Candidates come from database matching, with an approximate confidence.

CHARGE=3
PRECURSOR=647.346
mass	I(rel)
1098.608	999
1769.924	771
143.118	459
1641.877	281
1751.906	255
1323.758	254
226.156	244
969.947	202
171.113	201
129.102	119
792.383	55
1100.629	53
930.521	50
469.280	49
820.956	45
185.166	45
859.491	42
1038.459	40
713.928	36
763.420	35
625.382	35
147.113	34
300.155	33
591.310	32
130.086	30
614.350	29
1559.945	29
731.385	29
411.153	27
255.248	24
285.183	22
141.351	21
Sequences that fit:
1) GIEDTTPKPAAAYRPPGAK (confidence 0.99)
Elemental formula: C86H138N24O27
Monoisotopic mass: 1939.0163 Da
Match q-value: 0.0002
Species: Trichoplusia ni
Precursor neutral mass: 1939.016 Da
Assigned peaks:
129.102 y1-H2O
130.086 y1-NH3
143.118 a2
147.113 y1
171.113 b2
226.156 int. PK
300.155 b3
469.280 y5
625.382 y6
763.420 y15^2
820.956 y16^2
859.491 y8
930.521 y9
1098.608 y11
1323.758 y13
1751.906 y17-H2O
1769.924 y17

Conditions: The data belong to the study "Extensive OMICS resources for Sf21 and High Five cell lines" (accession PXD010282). Species in the dataset: Spodoptera frugiperda and Trichoplusia ni. Digest: trypsin. The peak lists were processed by MaxQuant, which moves fragments of known charge to their 1+ m/z.